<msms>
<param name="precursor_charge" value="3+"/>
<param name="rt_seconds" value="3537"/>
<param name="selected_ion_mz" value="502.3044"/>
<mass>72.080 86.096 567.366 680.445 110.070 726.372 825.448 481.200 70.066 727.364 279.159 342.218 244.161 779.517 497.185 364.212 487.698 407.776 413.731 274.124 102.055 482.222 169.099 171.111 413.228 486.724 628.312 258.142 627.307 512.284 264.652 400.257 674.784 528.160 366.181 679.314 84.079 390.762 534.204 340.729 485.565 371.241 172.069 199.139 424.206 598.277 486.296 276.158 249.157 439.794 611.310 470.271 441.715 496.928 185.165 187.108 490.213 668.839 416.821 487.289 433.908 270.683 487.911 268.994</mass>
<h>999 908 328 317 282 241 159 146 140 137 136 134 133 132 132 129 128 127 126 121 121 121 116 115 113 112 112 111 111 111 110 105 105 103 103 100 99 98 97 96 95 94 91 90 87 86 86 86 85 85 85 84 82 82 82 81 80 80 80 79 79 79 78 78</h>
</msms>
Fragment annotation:
276.158 y2+ +EK
512.284 y4+ +VH
627.307 y5+ +D
726.372 y6+ +V
825.448 y7+ +V
413.228 y7++
371.241 b3+ +TRL
567.366 b5+ +PV
680.445 b6+ +L
340.729 b6++
779.517 b7+ +V
439.794 b8++ +V
258.142 y2-H2O+
366.181 int(VHE)
70.066 P immonium
72.080 V immonium
86.096 L/I immonium
102.055 E immonium
110.070 H immonium
Proposed sequence: TRLPVLVVDVHEK (very high, 99%)
Mods: none | Precursor mass error: +9.3 ppm | Intensity explained: 50% | Bond coverage: 7 of 12 | Residues whose order the peaks leave open: T1-L3, P4-V5, V10-H11, E12-K13

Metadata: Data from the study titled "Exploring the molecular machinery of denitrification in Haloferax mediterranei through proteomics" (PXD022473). Origin (species): Haloferax mediterranei ATCC 33500. Experimental condition: strain: R-4 (ATCC 33500); material: membrane fraction (detergent micelles); genotype: wild type; treatment: anaerobic with 50 mM nitrate (denitrifying); time: 6 days anaerobic incubation; medium: 20% salt water with 0.5% yeast extract; extract: Triton X-100 solubilised membrane proteins; method: reversed-phase peptide LC, positive ESI QTOF, Auto MS/MS. Peptides were generated by digestion with trypsin. Fragmentation technique: CID.